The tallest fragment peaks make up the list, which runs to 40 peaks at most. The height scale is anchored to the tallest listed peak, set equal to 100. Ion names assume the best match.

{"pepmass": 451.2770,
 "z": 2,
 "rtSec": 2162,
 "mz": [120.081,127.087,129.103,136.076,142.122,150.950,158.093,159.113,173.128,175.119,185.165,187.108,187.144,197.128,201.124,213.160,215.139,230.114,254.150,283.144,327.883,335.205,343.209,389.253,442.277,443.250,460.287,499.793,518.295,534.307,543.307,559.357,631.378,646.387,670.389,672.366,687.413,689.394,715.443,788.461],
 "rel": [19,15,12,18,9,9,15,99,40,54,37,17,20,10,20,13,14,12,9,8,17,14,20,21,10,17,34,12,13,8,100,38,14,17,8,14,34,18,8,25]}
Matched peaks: 158.093 y_1-NH3 | 175.119 y_1 | 187.144 a_2 | 197.128 b_2-H2O | 215.139 b_2 | 335.205 y_6-H2O^2+ | 389.253 y_3 | 442.277 precursor-H2O^2+ | 460.287 y_4 | 559.357 y_5 | 670.389 y_6-NH3 | 687.413 y_6 | 788.461 y_7
Peptide: ITQVALTR
Posterior probability: 0.99
Alternative assignments: none found
Calculated mass: 900.5393 Da; Protein match: Importin N-terminal domain-containing protein (PTSG_01127, F2U0W2); Order not shown by the fragments: L6-T7

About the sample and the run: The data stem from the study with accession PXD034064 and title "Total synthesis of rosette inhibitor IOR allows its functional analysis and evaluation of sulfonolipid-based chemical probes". Peptides were produced with trypsin as the protease.